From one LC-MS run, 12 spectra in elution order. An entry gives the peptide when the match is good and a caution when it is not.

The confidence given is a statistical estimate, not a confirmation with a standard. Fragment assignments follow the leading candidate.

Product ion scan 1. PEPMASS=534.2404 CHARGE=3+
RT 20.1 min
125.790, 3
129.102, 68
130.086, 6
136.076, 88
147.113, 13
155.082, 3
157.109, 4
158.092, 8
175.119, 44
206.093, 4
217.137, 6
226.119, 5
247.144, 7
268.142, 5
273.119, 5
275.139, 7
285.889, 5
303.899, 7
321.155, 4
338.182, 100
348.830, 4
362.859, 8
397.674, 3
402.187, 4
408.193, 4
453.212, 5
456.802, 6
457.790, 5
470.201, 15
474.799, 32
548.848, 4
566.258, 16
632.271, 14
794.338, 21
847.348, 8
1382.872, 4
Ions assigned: none
Interpretation: unidentified

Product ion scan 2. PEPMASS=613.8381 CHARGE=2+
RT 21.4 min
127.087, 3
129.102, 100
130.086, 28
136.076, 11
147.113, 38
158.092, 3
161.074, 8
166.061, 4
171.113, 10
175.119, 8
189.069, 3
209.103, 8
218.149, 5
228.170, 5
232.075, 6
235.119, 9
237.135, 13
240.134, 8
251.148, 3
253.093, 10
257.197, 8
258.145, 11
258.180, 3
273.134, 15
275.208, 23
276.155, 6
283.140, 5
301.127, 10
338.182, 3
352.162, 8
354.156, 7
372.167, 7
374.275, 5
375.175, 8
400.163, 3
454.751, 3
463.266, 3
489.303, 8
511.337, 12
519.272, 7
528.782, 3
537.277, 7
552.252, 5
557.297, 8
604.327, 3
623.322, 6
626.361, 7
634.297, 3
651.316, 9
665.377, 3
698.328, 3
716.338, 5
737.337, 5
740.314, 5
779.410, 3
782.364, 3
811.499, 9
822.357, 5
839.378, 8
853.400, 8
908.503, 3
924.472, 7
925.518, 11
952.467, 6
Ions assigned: {"147.113": "y1", "275.208": "y2", "374.275": "y3", "511.337": "y4", "626.361": "y5", "925.518": "y8", "463.266": "y8^2", "528.782": "y9^2", "557.297": "y10^2", "171.113": "b2", "716.338": "b7", "853.400": "b8", "952.467": "b9", "129.102": "y1-H2O", "130.086": "y1-NH3", "257.197": "y2-H2O", "258.180": "y2-NH3", "908.503": "y8-NH3", "454.751": "y8-NH3^2", "698.328": "b7-H2O", "924.472": "a9", "352.162": "DHV internal"}
Interpretation: LGMNGKDHVKK (high, 99%)

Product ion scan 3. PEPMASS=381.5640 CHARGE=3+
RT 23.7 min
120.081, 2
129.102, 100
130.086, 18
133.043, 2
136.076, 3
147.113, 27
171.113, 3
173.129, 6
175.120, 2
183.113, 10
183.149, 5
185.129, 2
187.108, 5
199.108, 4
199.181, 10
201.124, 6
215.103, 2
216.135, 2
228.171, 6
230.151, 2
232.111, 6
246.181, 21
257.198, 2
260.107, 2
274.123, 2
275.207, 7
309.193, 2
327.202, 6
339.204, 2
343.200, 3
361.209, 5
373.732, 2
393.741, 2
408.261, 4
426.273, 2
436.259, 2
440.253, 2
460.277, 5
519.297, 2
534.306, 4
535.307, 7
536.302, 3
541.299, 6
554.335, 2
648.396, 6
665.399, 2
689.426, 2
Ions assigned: {"147.113": "y1", "246.181": "y2", "361.209": "y3", "460.277": "y4", "689.426": "y6", "393.741": "y7^2", "129.102": "y1-H2O", "130.086": "y1-NH3", "228.171": "y2-H2O", "343.200": "y3-H2O", "339.204": "b3-H2O", "436.259": "b4-H2O", "665.399": "b6-H2O", "440.253": "b8-H2O^2", "201.124": "a2", "309.193": "KPT-H2O internal", "327.202": "KPT internal", "426.273": "VKPT internal", "541.299": "PTKVD internal"}
Interpretation: EVKPTKVDVK (high, 98%)

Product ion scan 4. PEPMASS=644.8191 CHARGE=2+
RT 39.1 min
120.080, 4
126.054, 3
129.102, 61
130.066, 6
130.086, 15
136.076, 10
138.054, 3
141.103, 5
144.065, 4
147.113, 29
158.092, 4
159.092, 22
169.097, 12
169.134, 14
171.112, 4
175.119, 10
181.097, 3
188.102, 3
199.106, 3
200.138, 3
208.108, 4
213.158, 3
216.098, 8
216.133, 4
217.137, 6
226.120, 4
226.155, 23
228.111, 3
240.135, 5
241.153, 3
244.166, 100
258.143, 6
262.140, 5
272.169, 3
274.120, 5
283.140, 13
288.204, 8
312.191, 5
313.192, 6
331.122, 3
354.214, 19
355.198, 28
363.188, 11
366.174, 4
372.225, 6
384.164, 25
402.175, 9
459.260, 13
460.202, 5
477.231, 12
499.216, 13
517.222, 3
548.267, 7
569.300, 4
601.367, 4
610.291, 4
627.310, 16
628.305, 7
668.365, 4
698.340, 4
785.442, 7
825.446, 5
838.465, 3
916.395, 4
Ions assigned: {"147.113": "y1", "363.188": "y3", "916.395": "y7", "129.102": "y1-H2O", "130.086": "y1-NH3", "258.143": "y2-H2O", "217.137": "a2", "120.080": "immonium F", "136.076": "immonium Y"}
Interpretation: LMKEFNYSEK (low, 45%)

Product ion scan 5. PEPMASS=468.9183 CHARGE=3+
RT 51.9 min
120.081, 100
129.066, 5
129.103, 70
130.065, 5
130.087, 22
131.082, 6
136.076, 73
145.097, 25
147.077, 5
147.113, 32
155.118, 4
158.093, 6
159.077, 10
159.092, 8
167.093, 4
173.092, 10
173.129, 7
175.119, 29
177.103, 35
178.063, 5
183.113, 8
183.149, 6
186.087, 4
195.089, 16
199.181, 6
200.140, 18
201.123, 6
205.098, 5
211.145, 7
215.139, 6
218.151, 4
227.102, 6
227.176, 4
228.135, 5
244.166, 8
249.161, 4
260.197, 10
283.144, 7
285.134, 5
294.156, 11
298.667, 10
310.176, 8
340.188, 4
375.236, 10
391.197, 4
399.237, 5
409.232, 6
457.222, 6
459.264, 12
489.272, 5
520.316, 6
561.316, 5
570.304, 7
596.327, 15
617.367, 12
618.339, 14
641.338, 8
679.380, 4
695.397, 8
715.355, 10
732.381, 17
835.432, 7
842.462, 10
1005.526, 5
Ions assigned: {"175.119": "y1", "459.264": "y4", "596.327": "y5", "298.667": "y5^2", "695.397": "y6", "842.462": "y7", "1005.526": "y8", "173.092": "b2", "158.093": "y1-NH3", "145.097": "a2", "391.197": "NLY internal", "120.081": "immonium F", "136.076": "immonium Y"}
Interpretation: TANLYFVHGNIR (fairly high, 95%)
Probably co-isolated: GHVYLAM[Oxidation]PPLYK/3 at m/z 468.92, with y1 147.113, b2 195.089, b3 294.156, y2 310.176, b4 457.222, y4 520.316, b5 570.304, y5 617.367, b6 641.338

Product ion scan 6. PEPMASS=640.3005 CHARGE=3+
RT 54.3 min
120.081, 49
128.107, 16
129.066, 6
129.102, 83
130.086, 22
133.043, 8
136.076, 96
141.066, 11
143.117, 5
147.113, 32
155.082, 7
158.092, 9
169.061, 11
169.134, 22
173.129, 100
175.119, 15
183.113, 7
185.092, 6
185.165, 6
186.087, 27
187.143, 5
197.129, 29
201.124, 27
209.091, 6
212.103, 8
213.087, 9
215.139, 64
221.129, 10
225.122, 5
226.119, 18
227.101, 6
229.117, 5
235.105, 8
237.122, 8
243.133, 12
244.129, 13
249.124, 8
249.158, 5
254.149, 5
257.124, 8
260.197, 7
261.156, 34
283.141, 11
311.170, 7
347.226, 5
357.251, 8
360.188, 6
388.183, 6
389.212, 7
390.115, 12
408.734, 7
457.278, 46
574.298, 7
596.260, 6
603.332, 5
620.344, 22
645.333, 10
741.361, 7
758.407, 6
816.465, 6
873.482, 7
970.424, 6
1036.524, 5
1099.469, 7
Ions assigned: {"147.113": "y1", "260.197": "y2", "347.226": "y3", "741.361": "y6", "970.424": "y8", "1099.469": "y9", "201.124": "b2", "129.102": "y1-H2O", "130.086": "y1-NH3", "183.113": "b2-H2O", "173.129": "a2", "120.081": "immonium F", "133.043": "immonium C(cam)"}
Interpretation: SLETFNKENDSC[Carbamidomethyl]FSIK (fairly high, 90%)

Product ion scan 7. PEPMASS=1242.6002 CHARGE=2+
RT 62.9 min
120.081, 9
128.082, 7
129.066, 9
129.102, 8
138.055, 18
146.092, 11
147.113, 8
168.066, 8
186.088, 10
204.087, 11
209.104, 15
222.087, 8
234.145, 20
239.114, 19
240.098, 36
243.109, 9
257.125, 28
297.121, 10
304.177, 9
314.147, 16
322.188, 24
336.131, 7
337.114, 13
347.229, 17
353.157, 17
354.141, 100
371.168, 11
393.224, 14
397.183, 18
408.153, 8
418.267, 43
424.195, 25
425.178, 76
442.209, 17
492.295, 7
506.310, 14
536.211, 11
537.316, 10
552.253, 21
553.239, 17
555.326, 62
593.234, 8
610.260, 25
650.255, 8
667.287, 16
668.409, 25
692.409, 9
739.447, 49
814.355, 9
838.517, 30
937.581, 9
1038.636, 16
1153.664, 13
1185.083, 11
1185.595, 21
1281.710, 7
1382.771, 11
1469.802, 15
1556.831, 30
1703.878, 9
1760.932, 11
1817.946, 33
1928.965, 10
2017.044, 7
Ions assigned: none
Interpretation: none found

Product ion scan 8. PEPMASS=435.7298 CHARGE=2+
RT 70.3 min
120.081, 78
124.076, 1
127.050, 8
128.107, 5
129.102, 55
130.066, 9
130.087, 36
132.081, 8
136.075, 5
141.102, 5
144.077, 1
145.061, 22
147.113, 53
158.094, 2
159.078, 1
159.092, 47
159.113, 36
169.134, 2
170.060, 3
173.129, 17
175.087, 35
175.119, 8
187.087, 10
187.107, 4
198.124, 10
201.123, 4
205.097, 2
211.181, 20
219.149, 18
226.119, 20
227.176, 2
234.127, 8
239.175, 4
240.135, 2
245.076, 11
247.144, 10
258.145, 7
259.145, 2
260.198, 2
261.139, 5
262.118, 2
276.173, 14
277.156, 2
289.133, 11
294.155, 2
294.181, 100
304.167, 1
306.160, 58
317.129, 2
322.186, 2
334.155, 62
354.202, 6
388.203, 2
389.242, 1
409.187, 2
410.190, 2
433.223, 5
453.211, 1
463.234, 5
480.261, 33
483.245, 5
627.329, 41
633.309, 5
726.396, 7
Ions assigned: {"147.113": "y1", "294.181": "y2", "480.261": "y3", "627.329": "y4", "726.396": "y5", "145.061": "b2", "129.102": "y1-H2O", "130.087": "y1-NH3", "276.173": "y2-H2O", "277.156": "y2-NH3", "463.234": "y3-NH3", "127.050": "b2-H2O", "226.119": "b3-H2O", "159.113": "SV-CO internal", "187.107": "SV internal", "219.149": "VF-CO internal", "247.144": "VF internal", "306.160": "FW-CO internal", "334.155": "FW internal", "433.223": "VFW internal", "120.081": "immonium F", "159.092": "immonium W"}
Interpretation: GSVFWFK (fairly high, 90%)

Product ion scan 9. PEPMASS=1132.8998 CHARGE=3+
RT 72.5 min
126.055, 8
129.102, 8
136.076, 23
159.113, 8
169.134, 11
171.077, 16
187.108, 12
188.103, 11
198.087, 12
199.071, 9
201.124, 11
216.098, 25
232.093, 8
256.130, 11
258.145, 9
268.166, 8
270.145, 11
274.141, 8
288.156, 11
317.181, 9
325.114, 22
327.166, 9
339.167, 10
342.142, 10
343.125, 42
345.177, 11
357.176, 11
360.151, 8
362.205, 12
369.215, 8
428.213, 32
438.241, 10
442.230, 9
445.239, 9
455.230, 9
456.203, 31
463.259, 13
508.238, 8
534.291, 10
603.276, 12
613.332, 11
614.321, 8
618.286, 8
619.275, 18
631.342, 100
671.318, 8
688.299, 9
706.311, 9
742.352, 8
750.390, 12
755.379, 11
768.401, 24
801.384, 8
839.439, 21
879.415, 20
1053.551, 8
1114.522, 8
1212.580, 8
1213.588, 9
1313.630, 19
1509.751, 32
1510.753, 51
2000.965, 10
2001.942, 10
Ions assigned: none
Interpretation: unknown

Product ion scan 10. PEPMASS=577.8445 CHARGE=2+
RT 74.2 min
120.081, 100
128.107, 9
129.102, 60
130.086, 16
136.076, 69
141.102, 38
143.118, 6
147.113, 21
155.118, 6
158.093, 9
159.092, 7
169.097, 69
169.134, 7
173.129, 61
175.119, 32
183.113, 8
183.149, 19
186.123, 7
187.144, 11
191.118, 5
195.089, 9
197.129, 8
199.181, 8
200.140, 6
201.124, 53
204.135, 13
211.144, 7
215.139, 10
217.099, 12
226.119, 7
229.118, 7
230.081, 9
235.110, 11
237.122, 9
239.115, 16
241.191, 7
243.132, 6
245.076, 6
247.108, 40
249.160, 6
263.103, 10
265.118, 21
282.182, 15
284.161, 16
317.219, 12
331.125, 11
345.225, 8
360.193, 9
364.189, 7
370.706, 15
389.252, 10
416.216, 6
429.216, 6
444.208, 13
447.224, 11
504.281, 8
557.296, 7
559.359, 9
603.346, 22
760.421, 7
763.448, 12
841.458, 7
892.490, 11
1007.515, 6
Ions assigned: none
Interpretation: no reliable match

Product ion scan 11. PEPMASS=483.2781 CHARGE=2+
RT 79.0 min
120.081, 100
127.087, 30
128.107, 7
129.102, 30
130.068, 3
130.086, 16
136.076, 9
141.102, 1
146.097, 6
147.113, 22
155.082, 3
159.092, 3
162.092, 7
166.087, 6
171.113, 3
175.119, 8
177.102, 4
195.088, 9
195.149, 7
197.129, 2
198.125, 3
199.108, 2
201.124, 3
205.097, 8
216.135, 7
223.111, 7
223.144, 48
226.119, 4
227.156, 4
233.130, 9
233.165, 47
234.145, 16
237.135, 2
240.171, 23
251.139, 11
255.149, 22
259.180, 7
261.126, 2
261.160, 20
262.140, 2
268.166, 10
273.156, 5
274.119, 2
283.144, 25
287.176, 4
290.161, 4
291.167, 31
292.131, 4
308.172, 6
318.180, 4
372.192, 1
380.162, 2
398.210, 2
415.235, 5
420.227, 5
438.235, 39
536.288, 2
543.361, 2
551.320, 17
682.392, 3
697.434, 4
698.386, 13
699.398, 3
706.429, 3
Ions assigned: none
Interpretation: not identified

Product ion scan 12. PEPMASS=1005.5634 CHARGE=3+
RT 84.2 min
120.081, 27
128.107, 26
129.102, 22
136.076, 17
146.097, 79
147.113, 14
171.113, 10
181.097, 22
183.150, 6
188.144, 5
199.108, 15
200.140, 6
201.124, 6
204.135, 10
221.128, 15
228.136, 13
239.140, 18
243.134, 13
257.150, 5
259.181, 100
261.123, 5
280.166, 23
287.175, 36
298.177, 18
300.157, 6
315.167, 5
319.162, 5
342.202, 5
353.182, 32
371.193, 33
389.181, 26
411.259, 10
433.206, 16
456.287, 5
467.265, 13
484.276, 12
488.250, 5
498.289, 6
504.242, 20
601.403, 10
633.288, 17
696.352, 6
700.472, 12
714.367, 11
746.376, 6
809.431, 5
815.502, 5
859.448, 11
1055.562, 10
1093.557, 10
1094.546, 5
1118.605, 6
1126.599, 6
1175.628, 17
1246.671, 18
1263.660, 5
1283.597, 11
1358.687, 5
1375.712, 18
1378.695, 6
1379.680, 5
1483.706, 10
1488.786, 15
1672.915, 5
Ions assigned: none
Interpretation: unassigned

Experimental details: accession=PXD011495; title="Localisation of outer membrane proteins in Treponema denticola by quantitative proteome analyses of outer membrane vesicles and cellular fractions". Organism: Treponema denticola ATCC 35405. Digestion was done with trypsin. Acquisition details: instrument Q Exactive, fragmentation HCD.